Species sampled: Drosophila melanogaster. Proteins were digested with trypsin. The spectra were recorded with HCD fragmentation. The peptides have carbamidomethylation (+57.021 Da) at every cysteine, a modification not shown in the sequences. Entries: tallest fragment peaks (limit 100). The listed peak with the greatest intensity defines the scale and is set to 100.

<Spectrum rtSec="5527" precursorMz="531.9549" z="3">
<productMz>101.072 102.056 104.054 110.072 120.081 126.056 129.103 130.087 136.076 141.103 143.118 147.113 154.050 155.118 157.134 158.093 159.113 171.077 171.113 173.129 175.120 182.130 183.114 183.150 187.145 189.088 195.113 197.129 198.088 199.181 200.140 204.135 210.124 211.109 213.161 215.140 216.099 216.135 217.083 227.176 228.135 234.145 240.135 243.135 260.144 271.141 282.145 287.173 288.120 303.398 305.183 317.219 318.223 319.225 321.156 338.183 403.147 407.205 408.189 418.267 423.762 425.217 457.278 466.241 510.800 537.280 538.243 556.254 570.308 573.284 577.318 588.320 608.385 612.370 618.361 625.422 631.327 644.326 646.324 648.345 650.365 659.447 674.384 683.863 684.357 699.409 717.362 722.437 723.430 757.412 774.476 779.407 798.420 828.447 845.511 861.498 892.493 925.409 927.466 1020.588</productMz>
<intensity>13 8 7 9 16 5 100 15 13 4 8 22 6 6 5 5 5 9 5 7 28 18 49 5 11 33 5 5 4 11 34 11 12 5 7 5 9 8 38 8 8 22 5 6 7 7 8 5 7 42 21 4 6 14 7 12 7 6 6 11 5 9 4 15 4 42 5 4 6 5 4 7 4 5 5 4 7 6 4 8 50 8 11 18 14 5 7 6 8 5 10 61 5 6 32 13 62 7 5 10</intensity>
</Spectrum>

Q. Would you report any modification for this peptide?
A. No, none to report.

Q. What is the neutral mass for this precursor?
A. It is 1592.843 Da, since (m/z − 1.00728) × 3 gives that value.

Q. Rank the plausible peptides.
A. QVAGSMKLELAQYR
How sure: near certain

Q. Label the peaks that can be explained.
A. 101.072 -> a1+, 102.056 -> immonium E, 104.054 -> immonium M, 136.076 -> immonium Y, 158.093 -> y1-NH3+, 175.120 -> y1+, 198.088 -> internal-AGS-H2O, 200.140 -> a2+, 210.124 -> b2-H2O+, 211.109 -> b2-NH3+, 216.099 -> internal-AGS, 228.135 -> b2+, 282.145 -> b3-NH3+, 321.156 -> y2-NH3+, 338.183 -> y2+, 425.217 -> b5-H2O+, 466.241 -> y3+, 510.800 -> y8++, 537.280 -> y4+, 556.254 -> b6-H2O+, 648.345 -> y11++, 650.365 -> y5+, 683.863 -> y12++, 684.357 -> b7-H2O+, 779.407 -> y6+, 798.420 -> b8-NH3+, 892.493 -> y7+, 927.466 -> b9-NH3+, 1020.588 -> y8+

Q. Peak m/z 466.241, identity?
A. m/z 466.241 is labelled y3+, which refers to the last 3 residues (QYR), charge 1+.

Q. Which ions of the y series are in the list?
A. y1, y2, y3, y4, y5, y6, y7, y8, y11 and y12.